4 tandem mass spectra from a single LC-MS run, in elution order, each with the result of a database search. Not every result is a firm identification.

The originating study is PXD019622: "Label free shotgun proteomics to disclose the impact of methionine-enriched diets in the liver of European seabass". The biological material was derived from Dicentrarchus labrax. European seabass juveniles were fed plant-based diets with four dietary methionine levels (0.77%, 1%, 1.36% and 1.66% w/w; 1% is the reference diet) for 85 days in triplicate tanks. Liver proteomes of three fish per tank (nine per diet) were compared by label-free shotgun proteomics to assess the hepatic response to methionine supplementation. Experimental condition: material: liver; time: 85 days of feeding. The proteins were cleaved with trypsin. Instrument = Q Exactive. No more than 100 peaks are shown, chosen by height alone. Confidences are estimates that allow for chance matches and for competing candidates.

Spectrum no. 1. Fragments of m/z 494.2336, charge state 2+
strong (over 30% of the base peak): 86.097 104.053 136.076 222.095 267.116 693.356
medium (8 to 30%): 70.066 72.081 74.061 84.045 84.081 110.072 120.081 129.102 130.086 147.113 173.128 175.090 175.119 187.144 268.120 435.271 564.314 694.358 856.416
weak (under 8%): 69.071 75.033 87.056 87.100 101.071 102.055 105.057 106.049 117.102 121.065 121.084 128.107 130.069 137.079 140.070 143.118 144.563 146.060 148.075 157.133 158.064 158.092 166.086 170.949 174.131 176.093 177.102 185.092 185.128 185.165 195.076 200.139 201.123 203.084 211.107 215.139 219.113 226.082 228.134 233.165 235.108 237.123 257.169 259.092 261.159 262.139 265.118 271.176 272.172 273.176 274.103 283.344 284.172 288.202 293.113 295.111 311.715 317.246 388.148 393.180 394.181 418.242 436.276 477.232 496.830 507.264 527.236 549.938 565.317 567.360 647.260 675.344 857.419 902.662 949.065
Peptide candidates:
1) MYEEFLR - confident
Ion assignments: 84.045: immonium E-H2O, 86.097: immonium L/I, 87.100: immonium L/I iso1, 102.055: immonium E, 104.053: immonium M, 105.057: immonium M iso1, 120.081: immonium F, 121.084: immonium F iso1, 136.076: immonium Y, 137.079: immonium Y iso1, 158.092: y(1)-NH3+, 175.119: y(1)+, 233.165: int. FL-CO, 259.092: int. EE, 261.159: int. FL, 265.118: int. YE-CO, 267.116: a(2)+, 268.120: a(2)+ iso1, 271.176: y(2)-NH3+, 288.202: y(2)+, 293.113: int. YE, 295.111: b(2)+, 418.242: y(3)-NH3+, 435.271: y(3)+, 436.276: y(3)+ iso1, 564.314: y(4)+, 565.317: y(4)+ iso1, 675.344: y(5)-H2O+, 693.356: y(5)+, 694.358: y(5)+ iso1, 856.416: y(6)+, 857.419: y(6)+ iso1

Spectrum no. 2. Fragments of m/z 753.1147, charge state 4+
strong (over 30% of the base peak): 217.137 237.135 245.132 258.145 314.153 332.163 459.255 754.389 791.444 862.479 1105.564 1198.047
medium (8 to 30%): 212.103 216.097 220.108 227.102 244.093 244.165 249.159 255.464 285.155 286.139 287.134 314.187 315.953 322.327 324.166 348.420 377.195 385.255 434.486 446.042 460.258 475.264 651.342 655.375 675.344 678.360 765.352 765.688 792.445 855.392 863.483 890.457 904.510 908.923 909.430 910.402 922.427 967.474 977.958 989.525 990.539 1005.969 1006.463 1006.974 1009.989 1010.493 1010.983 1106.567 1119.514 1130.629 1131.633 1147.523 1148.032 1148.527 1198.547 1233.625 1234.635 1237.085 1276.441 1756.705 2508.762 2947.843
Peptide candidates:
1) MLSLGITGPEGHELC(+57.02)RPEEVEAEATQR - fairly confident
Ion assignments: 217.137: a(2)+, 245.132: b(2)+, 258.145: int. SLG, 314.153: b(3)-H2O+, 332.163: b(3)+, 475.264: y(4)+, 675.344: y(6)+, 765.352: y(20)+++, 765.688: y(20)+++ iso1, 908.923: y(15)++, 909.430: y(15)++ iso1, 1005.969: y(17)++, 1006.463: y(17)++ iso1, 1006.974: y(17)++ iso2, 1147.523: y(20)++, 1148.032: y(20)++ iso1, 1148.527: y(20)++ iso2, 1198.047: y(21)++, 1198.547: y(21)++ iso1

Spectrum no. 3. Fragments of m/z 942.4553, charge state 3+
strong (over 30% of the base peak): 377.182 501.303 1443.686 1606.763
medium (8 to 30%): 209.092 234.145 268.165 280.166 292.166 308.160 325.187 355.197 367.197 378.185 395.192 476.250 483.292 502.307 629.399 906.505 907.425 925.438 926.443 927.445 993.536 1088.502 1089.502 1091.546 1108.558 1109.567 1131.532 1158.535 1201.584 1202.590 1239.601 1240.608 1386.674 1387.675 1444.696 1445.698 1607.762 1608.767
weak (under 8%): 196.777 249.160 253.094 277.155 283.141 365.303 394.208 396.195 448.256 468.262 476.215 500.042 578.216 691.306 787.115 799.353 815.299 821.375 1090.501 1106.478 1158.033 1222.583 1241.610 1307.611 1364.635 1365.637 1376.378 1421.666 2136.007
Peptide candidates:
1) QPVSVGGSGSSYIYGFMDSNYKPGLSK - fairly confident
Ion assignments: 209.092: b(2)-NH3+, 234.145: y(2)+, 249.160: int. YI-CO, 268.165: int. PGL, 277.155: int. YI, 292.166: int. YK, 308.160: b(3)-NH3+, 325.187: b(3)+, 355.197: int. PGLS, 394.208: b(4)-H2O+, 395.192: b(4)-NH3+, 396.195: b(4)-NH3+ iso1, 483.292: y(5)-H2O+, 501.303: y(5)+, 502.307: y(5)+ iso1, 629.399: y(6)+, 906.505: y(8)+, 925.438: b(11)-H2O+, 926.443: b(11)-H2O+ iso1, 927.445: b(11)-H2O+ iso2, 993.536: y(9)+, 1088.502: b(12)-H2O+, 1089.502: b(12)-H2O+ iso1, 1090.501: b(12)-H2O+ iso2, 1091.546: y(10)-NH3+, 1108.558: y(10)+, 1109.567: y(10)+ iso1, 1158.033: y(22)++, 1201.584: b(13)-H2O+, 1202.590: b(13)-H2O+ iso1, 1222.583: y(11)-NH3+, 1239.601: y(11)+, 1240.608: y(11)+ iso1, 1241.610: y(11)+ iso2, 1364.635: b(14)-H2O+, 1365.637: b(14)-NH3+, 1386.674: y(12)+, 1387.675: y(12)+ iso1, 1421.666: b(15)-H2O+, 1443.686: y(13)+, 1444.696: y(13)+ iso1, 1445.698: y(13)+ iso2, 1606.763: y(14)+, 1607.762: y(14)+ iso1, 1608.767: y(14)+ iso2

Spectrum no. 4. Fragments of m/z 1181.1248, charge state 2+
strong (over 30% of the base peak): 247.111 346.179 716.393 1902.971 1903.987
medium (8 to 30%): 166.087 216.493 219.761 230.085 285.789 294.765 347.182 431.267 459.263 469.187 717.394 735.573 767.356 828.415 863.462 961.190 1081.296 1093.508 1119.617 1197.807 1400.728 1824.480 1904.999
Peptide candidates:
1) VM(+15.99)VIPSLSEAEAAALFPNGVTTK - tentative
Ion assignments: 247.111: b(2)+, 346.179: b(3)+, 347.182: b(3)+ iso1, 431.267: a(4)+, 459.263: b(4)+, 716.393: y(7)+, 717.394: y(7)+ iso1, 863.462: y(8)+, 1902.971: y(19)+, 1903.987: y(19)+ iso1, 1904.999: y(19)+ iso2